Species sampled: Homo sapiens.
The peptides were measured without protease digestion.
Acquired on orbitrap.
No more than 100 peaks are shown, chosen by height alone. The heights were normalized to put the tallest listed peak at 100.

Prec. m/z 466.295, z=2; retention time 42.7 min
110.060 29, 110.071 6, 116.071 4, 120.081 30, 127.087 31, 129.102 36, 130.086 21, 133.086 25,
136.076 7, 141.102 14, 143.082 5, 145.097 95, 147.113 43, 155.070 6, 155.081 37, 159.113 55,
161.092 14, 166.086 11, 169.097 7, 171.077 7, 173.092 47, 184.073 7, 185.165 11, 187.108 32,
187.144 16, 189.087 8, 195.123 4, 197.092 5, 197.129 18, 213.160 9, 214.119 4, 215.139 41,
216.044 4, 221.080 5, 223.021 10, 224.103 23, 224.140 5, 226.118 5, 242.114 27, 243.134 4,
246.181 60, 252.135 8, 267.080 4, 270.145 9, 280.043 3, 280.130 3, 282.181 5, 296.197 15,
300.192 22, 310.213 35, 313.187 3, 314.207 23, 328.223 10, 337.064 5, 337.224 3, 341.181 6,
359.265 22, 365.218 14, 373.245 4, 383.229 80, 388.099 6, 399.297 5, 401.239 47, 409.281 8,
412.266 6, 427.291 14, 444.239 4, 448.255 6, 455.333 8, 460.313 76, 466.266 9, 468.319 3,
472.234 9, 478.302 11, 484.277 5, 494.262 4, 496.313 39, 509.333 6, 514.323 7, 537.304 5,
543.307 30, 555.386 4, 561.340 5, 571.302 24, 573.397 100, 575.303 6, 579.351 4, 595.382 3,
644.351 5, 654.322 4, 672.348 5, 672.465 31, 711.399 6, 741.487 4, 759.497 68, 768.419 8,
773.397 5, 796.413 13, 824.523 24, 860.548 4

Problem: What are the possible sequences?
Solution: {"ATSVITIVK": 0.99}

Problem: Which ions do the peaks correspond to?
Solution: 129.102 -> y1-H2O | 130.086 -> y1-NH3 | 145.097 -> a2 | 147.113 -> y1 | 155.081 -> b2-H2O | 173.092 -> b2 | 242.114 -> b3-H2O | 246.181 -> y2 | 282.181 -> internal SVI-H2O | 296.197 -> internal VIT-H2O | 300.192 -> internal SVI | 314.207 -> internal VIT | 328.223 -> y6-NH3^2+ | 341.181 -> b4-H2O | 359.265 -> y3 | 401.239 -> internal TSVI | 427.291 -> internal VITI | 460.313 -> y4 | 555.386 -> y5-H2O | 573.397 -> y5 | 672.465 -> y6 | 741.487 -> y7-H2O | 759.497 -> y7 | 860.548 -> y8